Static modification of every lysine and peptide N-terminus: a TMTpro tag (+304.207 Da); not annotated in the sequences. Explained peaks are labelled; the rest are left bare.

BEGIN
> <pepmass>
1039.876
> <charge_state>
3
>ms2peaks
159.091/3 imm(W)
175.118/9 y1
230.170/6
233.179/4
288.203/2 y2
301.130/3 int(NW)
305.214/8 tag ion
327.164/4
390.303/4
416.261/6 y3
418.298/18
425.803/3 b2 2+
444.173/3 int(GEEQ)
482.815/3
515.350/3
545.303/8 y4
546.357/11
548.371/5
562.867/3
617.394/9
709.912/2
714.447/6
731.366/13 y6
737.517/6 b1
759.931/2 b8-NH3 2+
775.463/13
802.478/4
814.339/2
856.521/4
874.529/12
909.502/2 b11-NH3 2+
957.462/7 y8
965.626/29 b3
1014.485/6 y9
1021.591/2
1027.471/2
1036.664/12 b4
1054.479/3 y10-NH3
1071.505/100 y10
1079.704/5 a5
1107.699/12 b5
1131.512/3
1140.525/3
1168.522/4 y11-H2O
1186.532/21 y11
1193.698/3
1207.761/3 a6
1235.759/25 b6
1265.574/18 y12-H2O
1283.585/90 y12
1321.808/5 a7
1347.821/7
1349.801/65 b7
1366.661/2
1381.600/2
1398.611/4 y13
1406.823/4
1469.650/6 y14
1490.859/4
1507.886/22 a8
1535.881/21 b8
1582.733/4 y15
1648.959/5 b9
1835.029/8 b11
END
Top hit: KIDAAQNWLADPN[Deamidated]GGPEGEEQIR
Certainty: 99%
Modified residues: deamidation on N13
Elemental formula: C123[13C]14H215N33[15N]4O45
Calculated monoisotopic mass: 3116.6024 Da
Explained intensity: 79%
Cleavages seen: 20 of 22
From protein: Vinculin (Vcl, Q64727)
Residues: 387-409
Measured neutral mass: 3116.606 Da

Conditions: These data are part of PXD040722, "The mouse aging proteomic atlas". Origin (species): Mus musculus. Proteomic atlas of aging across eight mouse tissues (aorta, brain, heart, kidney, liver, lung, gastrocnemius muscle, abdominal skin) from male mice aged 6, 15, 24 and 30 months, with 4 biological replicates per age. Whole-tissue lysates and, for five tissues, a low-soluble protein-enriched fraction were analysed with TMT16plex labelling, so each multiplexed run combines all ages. Sample details: strain: C57BL/6J; genotype: wild type; mixed in run: ages 6, 15, 24 and 30 months. Cleaved with trypsin. Mass spectrometer: Orbitrap Fusion Lumos.